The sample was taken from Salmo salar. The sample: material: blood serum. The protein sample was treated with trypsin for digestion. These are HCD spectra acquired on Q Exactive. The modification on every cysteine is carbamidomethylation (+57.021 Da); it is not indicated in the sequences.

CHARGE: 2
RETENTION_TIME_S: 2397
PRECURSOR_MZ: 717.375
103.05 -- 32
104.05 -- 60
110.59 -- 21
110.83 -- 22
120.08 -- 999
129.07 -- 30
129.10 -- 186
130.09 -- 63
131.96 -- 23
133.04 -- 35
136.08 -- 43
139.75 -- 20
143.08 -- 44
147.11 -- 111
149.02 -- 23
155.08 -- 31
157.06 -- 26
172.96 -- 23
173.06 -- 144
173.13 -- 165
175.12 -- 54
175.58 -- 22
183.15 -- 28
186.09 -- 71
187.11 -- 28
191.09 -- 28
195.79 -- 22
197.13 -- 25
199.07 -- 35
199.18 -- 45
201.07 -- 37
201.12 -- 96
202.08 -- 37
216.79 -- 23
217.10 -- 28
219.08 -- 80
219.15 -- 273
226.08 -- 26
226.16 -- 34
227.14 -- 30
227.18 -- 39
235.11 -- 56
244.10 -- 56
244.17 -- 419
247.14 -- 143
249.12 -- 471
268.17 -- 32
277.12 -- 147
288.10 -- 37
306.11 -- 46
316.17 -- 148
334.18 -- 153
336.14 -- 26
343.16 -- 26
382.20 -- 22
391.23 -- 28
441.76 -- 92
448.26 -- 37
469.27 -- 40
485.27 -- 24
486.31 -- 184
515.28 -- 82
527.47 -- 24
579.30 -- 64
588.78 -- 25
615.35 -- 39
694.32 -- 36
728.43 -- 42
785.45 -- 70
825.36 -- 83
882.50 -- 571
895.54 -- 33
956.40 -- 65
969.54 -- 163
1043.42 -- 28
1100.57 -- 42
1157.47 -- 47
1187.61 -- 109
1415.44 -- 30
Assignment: VFSMSPGLEPLTR
ID confidence: 0.99
Share of listed intensity explained: 52%; Backbone bonds with an ion: 9 of 12; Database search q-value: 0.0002; Measured neutral mass: 1432.735 Da
Annotated peaks: 175.12 -> y1; 486.31 -> y4; 615.35 -> y5; 728.43 -> y6; 785.45 -> y7; 882.50 -> y8; 441.76 -> y8^2; 969.54 -> y9; 485.27 -> y9^2; 1100.57 -> y10; 1187.61 -> y11; 247.14 -> b2; 334.18 -> b3; 469.27 -> y4-17; 316.17 -> b3-18; 219.15 -> a2; 155.08 -> int(PG); 191.09 -> int(SM-28); 201.07 -> int(SM-18); 217.10 -> int(FS-18); 219.08 -> int(SM); 235.11 -> int(FS); 268.17 -> int(PGL); 288.10 -> int(SMS-18); 306.11 -> int(SMS); 104.05 -> imm M; 120.08 -> imm F
Likely co-fragmented peptide: FENSMMDMGFPK (2+, m/z 717.30): 147.11 -> y1; 244.17 -> y2; 277.12 -> b2; 391.23 -> y3; 448.26 -> y4; 579.30 -> y5; 694.32 -> y6; 825.36 -> y7; 956.40 -> y8